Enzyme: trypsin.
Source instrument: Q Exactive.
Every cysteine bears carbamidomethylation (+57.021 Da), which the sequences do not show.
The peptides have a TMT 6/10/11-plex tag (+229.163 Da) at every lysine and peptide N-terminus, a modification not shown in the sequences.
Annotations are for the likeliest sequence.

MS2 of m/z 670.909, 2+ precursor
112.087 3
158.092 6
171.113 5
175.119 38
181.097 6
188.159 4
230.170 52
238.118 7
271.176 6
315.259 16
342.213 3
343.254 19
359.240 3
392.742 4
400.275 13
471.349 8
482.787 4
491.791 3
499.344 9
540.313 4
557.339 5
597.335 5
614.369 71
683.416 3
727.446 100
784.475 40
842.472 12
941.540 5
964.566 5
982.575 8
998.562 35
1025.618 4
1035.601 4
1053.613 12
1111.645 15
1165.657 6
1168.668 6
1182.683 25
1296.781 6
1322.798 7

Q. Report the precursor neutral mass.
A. 1339.803 Da; that is (m/z − 1.00728) times 2.

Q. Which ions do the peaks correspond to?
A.
* 175.12 = y1
* 359.24 = y3
* 557.34 = y5
* 842.47 = y8
* 941.54 = y9
* 998.56 = y10
* 343.25 = b1
* 400.28 = b2
* 499.34 = b3
* 614.37 = b4
* 784.48 = b6
* 982.58 = b8
* 1053.61 = b9
* 158.09 = y1-NH3
* 271.18 = y2-NH3
* 342.21 = y3-NH3
* 540.31 = y5-NH3
* 597.34 = y6-NH3
* 964.57 = b8-H2O
* 1035.60 = b9-H2O
* 315.26 = a1
* 471.35 = a3
* 1025.62 = a9
* 171.11 = internal LG
* 112.09 = imm R-NH3
* 230.17 = whole tag

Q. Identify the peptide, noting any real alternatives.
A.
1) LGVDLGPTAIR (very high)

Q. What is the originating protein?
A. Arginase (arg, P60087), residues 21 to 31.

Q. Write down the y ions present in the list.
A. y1, y3, y5, y8, y9 and y10.